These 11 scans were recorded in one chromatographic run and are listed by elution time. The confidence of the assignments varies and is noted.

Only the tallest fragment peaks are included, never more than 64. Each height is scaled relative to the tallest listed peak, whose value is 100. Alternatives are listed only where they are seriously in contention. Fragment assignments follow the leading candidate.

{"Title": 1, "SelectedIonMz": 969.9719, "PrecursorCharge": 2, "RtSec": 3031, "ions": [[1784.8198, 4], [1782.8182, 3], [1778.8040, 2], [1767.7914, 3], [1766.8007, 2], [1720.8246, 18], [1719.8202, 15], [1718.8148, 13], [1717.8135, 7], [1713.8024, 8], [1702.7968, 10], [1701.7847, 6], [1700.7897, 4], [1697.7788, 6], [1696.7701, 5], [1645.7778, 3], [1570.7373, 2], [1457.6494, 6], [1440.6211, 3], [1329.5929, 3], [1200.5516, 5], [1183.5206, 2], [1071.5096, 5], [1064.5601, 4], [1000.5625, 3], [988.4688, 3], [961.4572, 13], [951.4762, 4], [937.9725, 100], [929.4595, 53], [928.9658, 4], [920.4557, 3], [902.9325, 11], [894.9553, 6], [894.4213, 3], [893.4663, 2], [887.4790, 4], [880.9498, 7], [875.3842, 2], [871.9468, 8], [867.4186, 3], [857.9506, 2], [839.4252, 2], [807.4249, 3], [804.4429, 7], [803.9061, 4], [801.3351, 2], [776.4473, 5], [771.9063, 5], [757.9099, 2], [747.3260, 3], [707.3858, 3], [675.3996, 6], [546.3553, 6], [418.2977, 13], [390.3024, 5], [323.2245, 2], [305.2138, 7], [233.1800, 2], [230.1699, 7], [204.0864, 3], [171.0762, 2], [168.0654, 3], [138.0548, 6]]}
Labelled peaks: {"305.2138": "cleaved tag", "390.3024": "a1", "418.2977": "b1", "546.3553": "b2", "675.3996": "b3", "747.3260": "y6", "776.4473": "a4", "803.9061": "b10++", "804.4429": "b4", "839.4252": "b11++", "875.3842": "y7", "887.4790": "b5-CH4SO", "937.9725": "prec-CH4SO++", "951.4762": "b5", "961.4572": "prec-NH3++", "988.4688": "y8", "1000.5625": "b6-CH4SO", "1064.5601": "b6", "1071.5096": "y9-CH4SO", "1200.5516": "y10-CH4SO", "1329.5929": "y11-CH4SO", "1457.6494": "y12-CH4SO"}
Sequence: [TMTpro]-LQEEM[Oxidation]LQREEAEN
Match confidence: probable, 95%

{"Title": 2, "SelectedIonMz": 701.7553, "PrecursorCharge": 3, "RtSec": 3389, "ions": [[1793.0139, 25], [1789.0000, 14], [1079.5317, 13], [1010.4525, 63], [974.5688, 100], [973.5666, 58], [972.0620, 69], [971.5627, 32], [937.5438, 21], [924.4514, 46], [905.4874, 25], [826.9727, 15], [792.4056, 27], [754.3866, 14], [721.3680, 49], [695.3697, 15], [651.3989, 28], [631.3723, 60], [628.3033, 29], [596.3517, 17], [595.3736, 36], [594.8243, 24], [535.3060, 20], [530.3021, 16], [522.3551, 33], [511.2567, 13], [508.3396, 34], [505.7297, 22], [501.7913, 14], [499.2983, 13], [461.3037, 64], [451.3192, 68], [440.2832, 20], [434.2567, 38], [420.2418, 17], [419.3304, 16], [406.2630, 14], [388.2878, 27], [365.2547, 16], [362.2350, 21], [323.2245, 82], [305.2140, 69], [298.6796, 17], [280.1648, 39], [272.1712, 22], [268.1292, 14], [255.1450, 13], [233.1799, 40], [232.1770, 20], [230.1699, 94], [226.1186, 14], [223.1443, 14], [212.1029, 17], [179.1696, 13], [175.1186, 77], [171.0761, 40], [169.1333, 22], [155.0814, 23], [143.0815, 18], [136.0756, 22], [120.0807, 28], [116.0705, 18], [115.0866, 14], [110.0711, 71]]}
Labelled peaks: {"305.2140": "cleaved tag", "406.2630": "a1", "434.2567": "b1", "451.3192": "y1", "522.3551": "y2", "535.3060": "b2", "721.3680": "b4", "792.4056": "b5", "826.9727": "b10++", "905.4874": "b6"}
Sequence: [TMTpro]-ETADAITK[TMTpro]E[Methyl]AK[TMTpro]
Match confidence: unlikely, 25%

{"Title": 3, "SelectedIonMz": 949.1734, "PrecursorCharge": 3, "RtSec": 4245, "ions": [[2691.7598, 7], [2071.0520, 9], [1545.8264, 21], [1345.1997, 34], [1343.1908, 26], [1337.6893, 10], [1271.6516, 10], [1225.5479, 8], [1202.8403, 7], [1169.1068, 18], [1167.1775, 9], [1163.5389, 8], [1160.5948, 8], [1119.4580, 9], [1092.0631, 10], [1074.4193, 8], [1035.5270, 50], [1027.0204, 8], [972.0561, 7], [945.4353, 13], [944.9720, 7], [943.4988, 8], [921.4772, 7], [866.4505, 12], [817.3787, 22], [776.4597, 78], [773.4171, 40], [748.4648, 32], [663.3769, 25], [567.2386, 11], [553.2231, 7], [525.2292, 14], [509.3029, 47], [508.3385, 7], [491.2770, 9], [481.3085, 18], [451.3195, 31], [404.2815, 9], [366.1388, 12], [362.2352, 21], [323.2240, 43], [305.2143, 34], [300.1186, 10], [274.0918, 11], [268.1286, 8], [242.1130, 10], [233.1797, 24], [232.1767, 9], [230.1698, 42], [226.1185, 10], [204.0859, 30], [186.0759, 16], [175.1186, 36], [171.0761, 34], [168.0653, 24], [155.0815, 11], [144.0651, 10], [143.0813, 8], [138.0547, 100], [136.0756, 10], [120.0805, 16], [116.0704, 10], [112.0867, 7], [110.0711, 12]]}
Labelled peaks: -
Sequence: unassigned

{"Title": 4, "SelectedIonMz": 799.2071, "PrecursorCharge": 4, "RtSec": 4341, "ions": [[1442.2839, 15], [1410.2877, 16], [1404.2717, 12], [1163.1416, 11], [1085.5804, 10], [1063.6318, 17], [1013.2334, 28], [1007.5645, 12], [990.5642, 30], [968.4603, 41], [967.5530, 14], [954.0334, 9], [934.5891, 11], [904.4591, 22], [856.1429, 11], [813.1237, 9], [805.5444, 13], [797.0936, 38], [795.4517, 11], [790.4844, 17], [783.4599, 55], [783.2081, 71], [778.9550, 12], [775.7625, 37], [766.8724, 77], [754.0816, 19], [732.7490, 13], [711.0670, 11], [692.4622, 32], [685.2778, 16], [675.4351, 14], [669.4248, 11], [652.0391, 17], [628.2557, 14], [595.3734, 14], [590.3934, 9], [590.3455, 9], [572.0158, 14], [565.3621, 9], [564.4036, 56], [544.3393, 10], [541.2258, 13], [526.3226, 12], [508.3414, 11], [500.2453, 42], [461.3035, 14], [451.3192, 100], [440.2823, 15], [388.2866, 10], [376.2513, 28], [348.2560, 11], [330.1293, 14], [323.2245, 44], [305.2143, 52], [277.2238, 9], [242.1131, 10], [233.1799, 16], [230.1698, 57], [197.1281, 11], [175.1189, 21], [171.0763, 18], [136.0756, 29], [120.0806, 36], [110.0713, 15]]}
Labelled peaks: {"305.2143": "cleaved tag", "348.2560": "a1", "376.2513": "b1", "451.3192": "y1", "526.3226": "b4++", "564.4036": "y2", "675.4351": "y3-NH3", "692.4622": "y3", "711.0670": "b10+++", "754.0816": "b11+++", "783.2081": "prec-CH4SO++++", "783.4599": "prec-CH4SO++++ 13C", "797.0936": "b12+++", "805.5444": "y4", "934.5891": "y5", "1007.5645": "y11++", "1063.6318": "y6"}
Sequence: [TMTpro]-AQK[TMTpro]DEEK[TMTpro]M[Oxidation]EIQ[Deamidated]EIQLK[TMTpro]
Match confidence: confident, 98%

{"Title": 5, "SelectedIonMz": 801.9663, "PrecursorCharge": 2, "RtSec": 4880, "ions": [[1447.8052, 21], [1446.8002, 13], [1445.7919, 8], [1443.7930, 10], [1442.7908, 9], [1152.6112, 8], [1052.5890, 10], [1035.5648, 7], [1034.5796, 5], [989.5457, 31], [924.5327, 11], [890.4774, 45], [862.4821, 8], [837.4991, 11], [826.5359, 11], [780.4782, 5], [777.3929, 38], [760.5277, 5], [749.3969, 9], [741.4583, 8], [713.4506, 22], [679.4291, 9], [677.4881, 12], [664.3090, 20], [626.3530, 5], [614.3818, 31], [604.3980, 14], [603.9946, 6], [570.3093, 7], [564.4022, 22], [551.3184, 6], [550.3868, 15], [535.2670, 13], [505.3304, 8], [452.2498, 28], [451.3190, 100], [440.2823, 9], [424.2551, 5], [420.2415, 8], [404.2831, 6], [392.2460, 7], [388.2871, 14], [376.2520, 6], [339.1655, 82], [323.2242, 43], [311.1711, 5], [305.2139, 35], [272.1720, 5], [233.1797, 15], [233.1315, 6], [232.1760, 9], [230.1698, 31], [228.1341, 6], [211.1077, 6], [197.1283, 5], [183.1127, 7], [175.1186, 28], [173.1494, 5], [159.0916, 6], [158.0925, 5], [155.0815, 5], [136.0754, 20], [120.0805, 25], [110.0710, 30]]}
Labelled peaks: {"136.0754": "Y immonium", "305.2139": "cleaved tag", "392.2460": "a1", "420.2415": "b1", "451.3190": "y1", "535.2670": "b2", "614.3818": "y2", "664.3090": "b3", "713.4506": "y3", "749.3969": "a4", "777.3929": "b4", "826.5359": "y4", "862.4821": "a5", "890.4774": "b5", "989.5457": "b6", "1152.6112": "b7"}
Sequence: [TMTpro]-DN[Deamidated]ELLVYK[TMTpro]
Match confidence: confident, 99%

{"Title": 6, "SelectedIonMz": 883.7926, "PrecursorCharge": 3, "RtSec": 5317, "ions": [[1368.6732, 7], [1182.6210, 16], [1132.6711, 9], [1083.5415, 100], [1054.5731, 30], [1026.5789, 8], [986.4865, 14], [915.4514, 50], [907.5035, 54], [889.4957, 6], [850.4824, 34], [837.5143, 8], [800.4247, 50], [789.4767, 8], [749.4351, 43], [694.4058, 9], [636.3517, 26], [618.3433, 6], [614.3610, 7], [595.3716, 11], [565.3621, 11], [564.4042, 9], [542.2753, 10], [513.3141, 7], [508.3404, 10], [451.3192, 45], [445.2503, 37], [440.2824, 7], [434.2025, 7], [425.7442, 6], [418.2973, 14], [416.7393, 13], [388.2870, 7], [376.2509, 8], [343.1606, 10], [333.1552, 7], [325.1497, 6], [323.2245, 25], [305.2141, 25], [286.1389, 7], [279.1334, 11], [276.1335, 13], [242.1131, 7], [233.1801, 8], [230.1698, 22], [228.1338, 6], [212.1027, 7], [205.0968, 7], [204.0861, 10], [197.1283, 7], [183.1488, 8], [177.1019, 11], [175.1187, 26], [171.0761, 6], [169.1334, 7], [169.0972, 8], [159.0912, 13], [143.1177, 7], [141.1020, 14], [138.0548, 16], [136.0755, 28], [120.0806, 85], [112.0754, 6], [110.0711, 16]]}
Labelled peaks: {"120.0806": "F immonium", "141.1020": "internal PA-CO", "169.0972": "internal PA", "169.1334": "internal VP-CO", "175.1187": "y1", "177.1019": "internal GF-CO", "197.1283": "internal VP", "205.0968": "internal GF", "228.1338": "internal QV", "276.1335": "internal FQ", "286.1389": "internal VDA", "305.2141": "cleaved tag", "333.1552": "internal GFQ", "343.1606": "internal QVD", "434.2025": "internal TGFQ", "513.3141": "y4", "542.2753": "y10++", "614.3610": "y5", "618.3433": "b3-H2O", "636.3517": "b3", "749.4351": "b4", "800.4247": "y7", "850.4824": "b5", "889.4957": "b6-H2O", "907.5035": "b6", "915.4514": "y8", "986.4865": "y9", "1026.5789": "a7", "1054.5731": "b7", "1083.5415": "y10", "1182.6210": "b8", "1368.6732": "y13"}
Sequence: [TMTpro]-TETITGFQVDAVPAN[Deamidated]GQ[Deamidated]TPIQR
Match confidence: confident, 98%

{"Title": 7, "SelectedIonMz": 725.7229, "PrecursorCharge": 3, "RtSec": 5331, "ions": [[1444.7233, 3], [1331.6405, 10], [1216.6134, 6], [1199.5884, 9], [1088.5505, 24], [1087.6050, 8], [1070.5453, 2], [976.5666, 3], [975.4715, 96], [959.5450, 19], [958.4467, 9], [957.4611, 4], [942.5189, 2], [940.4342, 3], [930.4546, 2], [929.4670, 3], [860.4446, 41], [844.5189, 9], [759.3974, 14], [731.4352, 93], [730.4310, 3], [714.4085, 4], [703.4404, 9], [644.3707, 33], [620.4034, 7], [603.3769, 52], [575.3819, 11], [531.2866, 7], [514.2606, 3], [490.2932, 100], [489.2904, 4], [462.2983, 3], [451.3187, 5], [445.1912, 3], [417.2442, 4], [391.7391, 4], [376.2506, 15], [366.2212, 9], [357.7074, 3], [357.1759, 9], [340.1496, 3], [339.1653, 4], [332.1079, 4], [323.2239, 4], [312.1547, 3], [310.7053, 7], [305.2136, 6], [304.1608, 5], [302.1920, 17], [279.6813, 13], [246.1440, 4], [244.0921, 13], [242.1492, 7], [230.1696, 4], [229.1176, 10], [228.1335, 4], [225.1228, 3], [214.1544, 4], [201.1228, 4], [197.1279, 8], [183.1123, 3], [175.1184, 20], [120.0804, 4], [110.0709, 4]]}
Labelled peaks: {"175.1184": "y1", "201.1228": "internal ID-CO", "214.1544": "internal LQ-CO", "228.1335": "internal NL", "229.1176": "internal ID", "242.1492": "internal LQ", "244.0921": "internal DQ", "304.1608": "y2", "305.2136": "cleaved tag", "332.1079": "internal N[Deamidated]TD", "357.1759": "internal QID", "376.2506": "b1", "417.2442": "y3", "445.1912": "internal IN[Deamidated]TD", "462.2983": "a2", "490.2932": "b2", "514.2606": "y4-NH3", "531.2866": "y4", "575.3819": "a3", "603.3769": "b3", "644.3707": "y5", "703.4404": "a4", "714.4085": "b4-NH3", "731.4352": "b4", "759.3974": "y6", "844.5189": "b5", "860.4446": "y7", "942.5189": "b6-NH3", "957.4611": "y8-H2O", "958.4467": "y8-NH3", "959.5450": "b6", "975.4715": "y8", "1070.5453": "y9-H2O", "1087.6050": "b7", "1088.5505": "y9", "1199.5884": "y10-NH3", "1216.6134": "y10", "1331.6405": "y11", "1444.7233": "y12"}
Sequence: [TMTpro]-ANLQIDQIN[Deamidated]TDLNLER
Match confidence: confident, 99%

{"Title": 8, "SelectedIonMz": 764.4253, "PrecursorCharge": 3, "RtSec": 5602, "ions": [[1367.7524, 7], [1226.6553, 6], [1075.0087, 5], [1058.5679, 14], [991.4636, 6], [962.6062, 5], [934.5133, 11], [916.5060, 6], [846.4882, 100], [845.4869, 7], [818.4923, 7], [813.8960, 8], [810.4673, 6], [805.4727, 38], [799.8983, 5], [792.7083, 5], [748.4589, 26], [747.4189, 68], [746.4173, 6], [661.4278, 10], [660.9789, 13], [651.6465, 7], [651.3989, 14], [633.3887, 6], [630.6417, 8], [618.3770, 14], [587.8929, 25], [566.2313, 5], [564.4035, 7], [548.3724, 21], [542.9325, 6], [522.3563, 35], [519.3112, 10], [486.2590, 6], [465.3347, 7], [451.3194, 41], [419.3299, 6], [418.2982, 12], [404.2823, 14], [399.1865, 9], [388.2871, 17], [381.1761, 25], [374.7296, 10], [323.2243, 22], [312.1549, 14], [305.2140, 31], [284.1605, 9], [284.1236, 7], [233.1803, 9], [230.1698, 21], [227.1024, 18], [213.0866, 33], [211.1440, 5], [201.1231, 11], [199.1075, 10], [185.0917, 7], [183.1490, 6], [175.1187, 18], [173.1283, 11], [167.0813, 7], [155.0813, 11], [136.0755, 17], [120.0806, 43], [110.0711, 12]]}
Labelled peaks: -
Sequence: unassigned

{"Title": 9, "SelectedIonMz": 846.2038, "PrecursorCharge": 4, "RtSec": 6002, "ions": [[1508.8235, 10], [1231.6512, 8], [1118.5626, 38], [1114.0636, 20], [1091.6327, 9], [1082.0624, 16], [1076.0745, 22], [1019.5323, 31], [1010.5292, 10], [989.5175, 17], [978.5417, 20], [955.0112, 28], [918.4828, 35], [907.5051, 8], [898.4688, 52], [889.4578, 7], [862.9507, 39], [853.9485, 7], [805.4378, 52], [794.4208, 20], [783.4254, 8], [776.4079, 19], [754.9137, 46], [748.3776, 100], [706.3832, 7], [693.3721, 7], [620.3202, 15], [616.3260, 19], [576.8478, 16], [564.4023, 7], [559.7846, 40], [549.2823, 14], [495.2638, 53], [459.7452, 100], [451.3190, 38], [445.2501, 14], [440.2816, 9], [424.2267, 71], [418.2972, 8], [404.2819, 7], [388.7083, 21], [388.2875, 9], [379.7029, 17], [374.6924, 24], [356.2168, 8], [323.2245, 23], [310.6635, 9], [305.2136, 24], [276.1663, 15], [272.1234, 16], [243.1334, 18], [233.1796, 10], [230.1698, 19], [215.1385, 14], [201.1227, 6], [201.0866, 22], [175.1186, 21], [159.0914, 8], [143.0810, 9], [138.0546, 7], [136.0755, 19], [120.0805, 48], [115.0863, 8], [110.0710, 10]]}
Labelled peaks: {"115.0863": "internal AA-CO", "143.0810": "internal AA", "175.1186": "y1", "201.0866": "internal AE", "201.1227": "internal SL", "215.1385": "internal EI-CO", "243.1334": "internal EI", "272.1234": "internal AAE", "276.1663": "y2", "305.2136": "cleaved tag", "356.2168": "internal EIL", "549.2823": "b2", "576.8478": "y7++", "620.3202": "b3", "706.3832": "y10++", "748.3776": "b4", "754.9137": "y11++", "805.4378": "y12++", "853.9485": "y13-H2O++", "862.9507": "y13++", "889.4578": "y14-H2O++", "898.4688": "y14++", "918.4828": "b6", "955.0112": "y15++", "989.5175": "b7", "1010.5292": "y16-H2O++", "1019.5323": "y16++", "1076.0745": "y17++", "1118.5626": "b8", "1231.6512": "b9", "1508.8235": "y11"}
Sequence: [TMTpro]-EDAQVAAEILEIADTPSGDK[TMTpro]TSLE[Methyl]TR
Match confidence: likely, 80%

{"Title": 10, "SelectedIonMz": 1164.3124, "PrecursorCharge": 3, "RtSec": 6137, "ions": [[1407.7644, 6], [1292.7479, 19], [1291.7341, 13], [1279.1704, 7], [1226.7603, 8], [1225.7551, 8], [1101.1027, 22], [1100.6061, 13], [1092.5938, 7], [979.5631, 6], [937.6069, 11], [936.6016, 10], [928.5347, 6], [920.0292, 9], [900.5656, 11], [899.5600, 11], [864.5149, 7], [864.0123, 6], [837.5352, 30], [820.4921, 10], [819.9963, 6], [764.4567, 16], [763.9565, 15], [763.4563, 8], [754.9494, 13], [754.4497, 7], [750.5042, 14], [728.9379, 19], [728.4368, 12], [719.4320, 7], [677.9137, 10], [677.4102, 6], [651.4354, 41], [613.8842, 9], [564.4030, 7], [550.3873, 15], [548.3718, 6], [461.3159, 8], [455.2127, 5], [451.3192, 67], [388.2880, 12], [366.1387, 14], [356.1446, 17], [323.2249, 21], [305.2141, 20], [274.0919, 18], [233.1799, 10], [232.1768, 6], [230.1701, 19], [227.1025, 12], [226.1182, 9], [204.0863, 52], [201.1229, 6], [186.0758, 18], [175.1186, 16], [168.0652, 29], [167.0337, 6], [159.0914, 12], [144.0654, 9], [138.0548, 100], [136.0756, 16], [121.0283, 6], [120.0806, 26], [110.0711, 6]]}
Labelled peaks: {"305.2141": "cleaved tag", "356.1446": "internal PEE", "451.3192": "y1", "455.2127": "internal PEEV", "461.3159": "b1", "550.3873": "y2", "651.4354": "y3", "677.4102": "b9++", "677.9137": "b9++ 13C", "750.5042": "y4", "754.4497": "b11-H2O++", "754.9494": "b11-H2O++ 13C", "763.4563": "b11++", "763.9565": "b11++ 13C", "764.4567": "b11++ 13C2", "819.9963": "b12++", "820.4921": "b12++ 13C", "837.5352": "y5", "899.5600": "b5", "900.5656": "b5 13C", "936.6016": "y6", "937.6069": "y6 13C", "1225.7551": "b8", "1226.7603": "b8 13C", "1291.7341": "y9", "1292.7479": "y9 13C"}
Sequence: [TMTpro]-RPLIDQVVQTALSETQDPEEVSVTVK[TMTpro] as its M+1 isotope
Match confidence: possible, 60%
Next best: [TMTpro]-RPLIDQ[Deamidated]VVQTALSETQDPEEVSVTVK[TMTpro] [unlikely, 15%]; [TMTpro]-RPLIDQVVQ[Deamidated]TALSETQDPEEVSVTVK[TMTpro] [unlikely, 15%]

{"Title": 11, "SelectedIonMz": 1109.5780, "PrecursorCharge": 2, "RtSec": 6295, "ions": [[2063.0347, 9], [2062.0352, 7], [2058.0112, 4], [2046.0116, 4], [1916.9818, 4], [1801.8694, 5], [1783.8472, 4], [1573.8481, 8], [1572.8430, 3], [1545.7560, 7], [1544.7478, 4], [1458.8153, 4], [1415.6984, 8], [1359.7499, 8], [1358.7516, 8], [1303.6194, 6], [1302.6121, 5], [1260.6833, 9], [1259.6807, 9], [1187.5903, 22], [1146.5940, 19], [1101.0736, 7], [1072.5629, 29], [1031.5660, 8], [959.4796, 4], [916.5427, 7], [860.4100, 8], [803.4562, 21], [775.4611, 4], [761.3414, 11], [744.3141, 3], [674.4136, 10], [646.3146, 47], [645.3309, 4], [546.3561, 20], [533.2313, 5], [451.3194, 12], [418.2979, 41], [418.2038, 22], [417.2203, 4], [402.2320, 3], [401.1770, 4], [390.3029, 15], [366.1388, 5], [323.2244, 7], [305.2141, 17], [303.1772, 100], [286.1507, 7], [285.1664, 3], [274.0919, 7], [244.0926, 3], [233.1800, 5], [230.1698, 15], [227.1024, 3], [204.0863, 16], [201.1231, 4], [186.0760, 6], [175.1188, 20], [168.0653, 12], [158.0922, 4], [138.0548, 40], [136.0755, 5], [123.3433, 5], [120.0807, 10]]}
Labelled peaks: {"158.0922": "y1-NH3", "175.1188": "y1", "244.0926": "internal N[Deamidated]Q", "285.1664": "y2-H2O", "286.1507": "y2-NH3", "303.1772": "y2", "305.2141": "cleaved tag", "390.3029": "a1", "401.1770": "y3-NH3", "418.2038": "y3", "418.2979": "b1", "533.2313": "y4", "546.3561": "b2", "646.3146": "y5", "674.4136": "b3", "744.3141": "y6-NH3", "761.3414": "y6", "775.4611": "a4", "803.4562": "b4", "860.4100": "y7", "916.5427": "b5", "959.4796": "y8", "1031.5660": "b6", "1072.5629": "y9", "1101.0736": "prec-NH3++", "1146.5940": "b7", "1187.5903": "y10", "1259.6807": "b8", "1260.6833": "b8 13C", "1302.6121": "y11", "1303.6194": "y11 13C", "1358.7516": "b9", "1359.7499": "b9 13C", "1415.6984": "y12", "1544.7478": "y13", "1545.7560": "y13 13C", "1572.8430": "b11", "1783.8472": "y15-NH3"}
Sequence: [TMTpro]-LQQELDDLVVDLDN[Deamidated]QR
Match confidence: confident, 99%

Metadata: Material from Homo sapiens was analysed. Enzyme used for proteolysis: trypsin. Spectra were recorded on Orbitrap Exploris 480 using HCD fragmentation.